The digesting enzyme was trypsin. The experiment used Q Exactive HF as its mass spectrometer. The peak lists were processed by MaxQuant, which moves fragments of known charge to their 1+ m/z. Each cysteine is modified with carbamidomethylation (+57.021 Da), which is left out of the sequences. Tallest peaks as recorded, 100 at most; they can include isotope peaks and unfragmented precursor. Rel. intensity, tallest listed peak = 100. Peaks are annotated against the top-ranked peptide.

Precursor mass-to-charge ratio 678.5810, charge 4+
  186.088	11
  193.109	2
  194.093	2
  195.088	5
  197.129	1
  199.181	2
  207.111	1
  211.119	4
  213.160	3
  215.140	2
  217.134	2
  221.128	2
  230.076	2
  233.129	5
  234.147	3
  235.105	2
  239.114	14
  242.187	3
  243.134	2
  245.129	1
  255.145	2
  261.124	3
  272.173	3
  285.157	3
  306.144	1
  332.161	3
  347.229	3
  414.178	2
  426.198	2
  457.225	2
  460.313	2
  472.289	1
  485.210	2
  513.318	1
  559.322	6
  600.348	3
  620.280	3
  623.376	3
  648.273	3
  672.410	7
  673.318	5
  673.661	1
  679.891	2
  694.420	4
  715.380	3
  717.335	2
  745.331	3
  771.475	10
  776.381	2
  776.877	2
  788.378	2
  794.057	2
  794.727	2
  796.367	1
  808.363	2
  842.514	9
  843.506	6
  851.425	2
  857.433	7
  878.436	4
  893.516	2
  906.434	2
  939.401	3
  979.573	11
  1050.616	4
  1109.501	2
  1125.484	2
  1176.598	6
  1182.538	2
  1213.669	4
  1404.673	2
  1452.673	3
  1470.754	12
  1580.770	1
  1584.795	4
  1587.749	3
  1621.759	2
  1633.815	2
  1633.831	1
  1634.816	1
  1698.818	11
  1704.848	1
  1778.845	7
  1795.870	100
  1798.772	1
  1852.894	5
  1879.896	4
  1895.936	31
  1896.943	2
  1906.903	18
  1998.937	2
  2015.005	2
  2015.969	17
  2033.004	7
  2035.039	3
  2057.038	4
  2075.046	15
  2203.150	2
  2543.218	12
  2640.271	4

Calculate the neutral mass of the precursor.
Applying (m/z − 1.00728) × 4 yields 2710.295 Da.

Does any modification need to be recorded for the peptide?
No, none.

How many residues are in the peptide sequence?
The peptide is 24 residues long.

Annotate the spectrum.
272.173 is y2; 472.289 is y4; 559.322 is y5; 672.410 is y6; 771.475 is y7; 842.514 is y8; 979.573 is y9; 1050.616 is y10; 1213.669 is y11; 1470.754 is y13; 1584.795 is y14; 1895.936 is y17; 2033.004 is y18; 794.057 is y21 3+; 2543.218 is y22; 2640.271 is y23; 332.161 is b3; 255.145 is y2-NH3; 2015.005 is y18-H2O; 2015.969 is y18-NH3; 1109.501 is b10-H2O; 414.178 is internal FEH; 426.198 is internal PVDN; 745.331 is internal PYAFEH; 1896.943 is y17 M+1

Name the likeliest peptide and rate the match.
APYAFEHPVDNPCYAHAVLSSIPR
Conf.: almost certain, 99%

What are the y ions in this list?
y2, y4, y5, y6, y7, y8, y9, y10, y11, y13, y14, y17, y18, y21, y22 and y23.